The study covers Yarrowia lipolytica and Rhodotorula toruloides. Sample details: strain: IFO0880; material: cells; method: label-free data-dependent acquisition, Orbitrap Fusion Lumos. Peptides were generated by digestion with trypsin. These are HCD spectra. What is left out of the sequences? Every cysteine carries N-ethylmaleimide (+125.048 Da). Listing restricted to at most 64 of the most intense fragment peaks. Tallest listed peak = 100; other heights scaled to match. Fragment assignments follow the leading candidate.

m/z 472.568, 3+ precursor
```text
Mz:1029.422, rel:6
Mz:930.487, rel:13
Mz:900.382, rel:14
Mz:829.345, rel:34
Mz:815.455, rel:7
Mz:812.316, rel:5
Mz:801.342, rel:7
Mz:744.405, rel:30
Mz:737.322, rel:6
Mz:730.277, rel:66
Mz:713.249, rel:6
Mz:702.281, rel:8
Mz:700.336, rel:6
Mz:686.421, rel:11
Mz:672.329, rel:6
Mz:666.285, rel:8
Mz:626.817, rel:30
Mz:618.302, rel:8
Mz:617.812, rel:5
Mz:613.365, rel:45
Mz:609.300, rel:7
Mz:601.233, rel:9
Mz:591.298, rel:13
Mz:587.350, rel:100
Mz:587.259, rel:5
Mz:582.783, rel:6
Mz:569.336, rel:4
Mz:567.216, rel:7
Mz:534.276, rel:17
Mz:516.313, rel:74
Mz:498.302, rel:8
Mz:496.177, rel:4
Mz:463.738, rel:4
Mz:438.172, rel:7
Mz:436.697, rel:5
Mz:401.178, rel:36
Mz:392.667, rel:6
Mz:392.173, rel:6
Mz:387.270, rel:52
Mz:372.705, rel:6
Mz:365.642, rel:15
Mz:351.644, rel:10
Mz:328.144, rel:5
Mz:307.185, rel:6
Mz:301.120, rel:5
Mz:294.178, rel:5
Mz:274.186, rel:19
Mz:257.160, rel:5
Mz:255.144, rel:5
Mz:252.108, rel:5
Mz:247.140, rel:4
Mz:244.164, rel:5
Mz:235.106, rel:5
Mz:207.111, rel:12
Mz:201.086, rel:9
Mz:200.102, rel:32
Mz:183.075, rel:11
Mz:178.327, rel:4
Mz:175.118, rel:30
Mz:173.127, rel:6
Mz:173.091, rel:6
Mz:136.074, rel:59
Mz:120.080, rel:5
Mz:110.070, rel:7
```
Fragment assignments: 175.118 y1, 274.186 y2, 387.270 y3, 516.313 y4, 587.350 y5, 294.178 y5(2+), 686.421 y6, 815.455 y7, 930.487 y8, 534.276 y9(2+), 591.298 y10(2+), 626.817 y11(2+), 235.106 b2, 601.233 b5, 301.120 b5(2+), 730.277 b6, 365.642 b6(2+), 829.345 b7, 900.382 b8, 1029.422 b9, 257.160 y2-NH3, 498.302 y4-H2O, 569.336 y5-H2O, 582.783 y10-NH3(2+), 617.812 y11-H2O(2+), 618.302 y11-NH3(2+), 713.249 b6-NH3, 812.316 b7-NH3, 207.111 a2, 702.281 a6, 173.091 int. AE-CO, 183.075 int. AE-H2O, 201.086 int. AE, 252.108 int. NH, 438.172 int. ANHD, 496.177 int. NHDE, 110.070 imm H, 136.074 imm Y
Best hit: YANHDEVAELVR - confident
Formula: C61H94N18O21 | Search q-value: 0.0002 | Precursor neutral mass: 1414.682 Da | Stretches of unproven order: none